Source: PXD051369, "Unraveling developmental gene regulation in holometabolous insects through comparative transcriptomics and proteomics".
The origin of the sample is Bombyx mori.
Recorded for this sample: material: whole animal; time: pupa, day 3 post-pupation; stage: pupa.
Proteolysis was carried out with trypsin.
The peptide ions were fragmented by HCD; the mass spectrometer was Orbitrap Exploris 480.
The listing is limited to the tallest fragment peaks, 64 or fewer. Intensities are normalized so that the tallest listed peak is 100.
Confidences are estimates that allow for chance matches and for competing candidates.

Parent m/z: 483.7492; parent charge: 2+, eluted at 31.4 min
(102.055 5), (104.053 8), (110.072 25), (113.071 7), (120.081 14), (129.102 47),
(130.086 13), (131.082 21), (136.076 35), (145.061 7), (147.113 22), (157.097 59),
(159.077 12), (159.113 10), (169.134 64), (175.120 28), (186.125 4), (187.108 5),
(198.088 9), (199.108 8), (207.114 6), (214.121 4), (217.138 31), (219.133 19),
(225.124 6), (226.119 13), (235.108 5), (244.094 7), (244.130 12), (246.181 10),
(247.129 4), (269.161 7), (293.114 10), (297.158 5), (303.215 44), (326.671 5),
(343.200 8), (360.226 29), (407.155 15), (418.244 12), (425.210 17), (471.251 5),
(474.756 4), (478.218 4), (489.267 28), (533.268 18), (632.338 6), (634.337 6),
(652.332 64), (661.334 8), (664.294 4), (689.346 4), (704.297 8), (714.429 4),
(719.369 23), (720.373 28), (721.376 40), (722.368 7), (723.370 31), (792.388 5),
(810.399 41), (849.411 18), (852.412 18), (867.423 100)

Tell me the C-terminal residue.
K (lysine).

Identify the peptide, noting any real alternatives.
#1 VGSAYENVK	0.99

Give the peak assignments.
imm. E (102.055) | a2 (129.102) | y1-NH3 (130.086) | int SA-CO (131.082) | imm. Y (136.076) | int GS (145.061) | y1 (147.113) | b2 (157.097) | int SA (159.077) | int NV-CO (186.125) | int AY-CO (207.114) | int NV (214.121) | b3-H2O (226.119) | int AY (235.108) | int EN (244.094) | b3 (244.130) | y2 (246.181) | int YE (293.114) | b4-H2O (297.158) | y5++ (326.671) | y3-NH3 (343.200) | y3 (360.226) | int YEN (407.155) | y8-H2O++ (425.210) | y4 (489.267) | y5 (652.332) | b7-NH3 (704.297) | y6 (723.370) | y7-H2O (792.388) | y7 (810.399) | y8-H2O (849.411) | y8 (867.423)